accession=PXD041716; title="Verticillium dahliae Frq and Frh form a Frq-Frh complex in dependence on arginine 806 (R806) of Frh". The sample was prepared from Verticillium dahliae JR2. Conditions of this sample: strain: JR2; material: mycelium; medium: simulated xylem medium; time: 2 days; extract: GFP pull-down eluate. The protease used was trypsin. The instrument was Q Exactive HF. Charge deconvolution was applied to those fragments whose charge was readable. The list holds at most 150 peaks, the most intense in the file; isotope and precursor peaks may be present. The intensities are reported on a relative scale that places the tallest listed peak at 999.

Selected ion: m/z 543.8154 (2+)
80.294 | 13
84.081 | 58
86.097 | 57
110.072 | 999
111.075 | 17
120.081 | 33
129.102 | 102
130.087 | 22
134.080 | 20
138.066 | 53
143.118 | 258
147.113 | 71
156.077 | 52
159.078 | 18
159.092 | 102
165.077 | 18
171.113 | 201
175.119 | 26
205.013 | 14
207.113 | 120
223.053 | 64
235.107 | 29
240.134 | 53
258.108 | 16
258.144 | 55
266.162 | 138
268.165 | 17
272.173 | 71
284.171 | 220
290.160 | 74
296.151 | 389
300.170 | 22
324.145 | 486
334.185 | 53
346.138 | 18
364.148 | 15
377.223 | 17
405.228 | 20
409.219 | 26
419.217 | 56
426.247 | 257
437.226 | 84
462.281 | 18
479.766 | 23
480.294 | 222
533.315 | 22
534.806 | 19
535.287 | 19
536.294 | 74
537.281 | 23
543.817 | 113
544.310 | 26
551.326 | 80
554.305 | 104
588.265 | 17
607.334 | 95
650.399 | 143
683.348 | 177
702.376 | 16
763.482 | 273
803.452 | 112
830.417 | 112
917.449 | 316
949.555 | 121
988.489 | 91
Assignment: HWIVAPVHK, probability 0.99
Chemical formula: C53H79N15O10
Monoisotopic mass: 1085.6134 Da
Precursor mass error: +2.6 ppm
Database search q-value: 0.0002
Source protein: Ribosomal protein L15 (BJF96_g914, A0AA45AQV7)
Taxon: Verticillium dahliae
Cleavage: one end was not made by the enzyme
Residues whose order the peaks leave open: P6-V7
Peak annotations:
mz,ion
147.113,y1
284.171,y2
480.294,y4
551.326,y5
650.399,y6
763.482,y7
949.555,y8
324.145,b2
437.226,b3
536.294,b4
607.334,b5
803.452,b7
129.102,y1-H2O
130.087,y1-NH3
266.162,y2-H2O
462.281,y4-H2O
419.217,b3-H2O
296.151,a2
534.806,parent-H2O^2
543.817,parent^2
143.118,int VA-CO
171.113,int VA
268.165,int VAP
272.173,int WI-CO
300.170,int WI
334.185,int PVH
84.081,immonium K-NH3
86.097,immonium L/I
110.072,immonium H
159.092,immonium W
111.075,immonium H 13C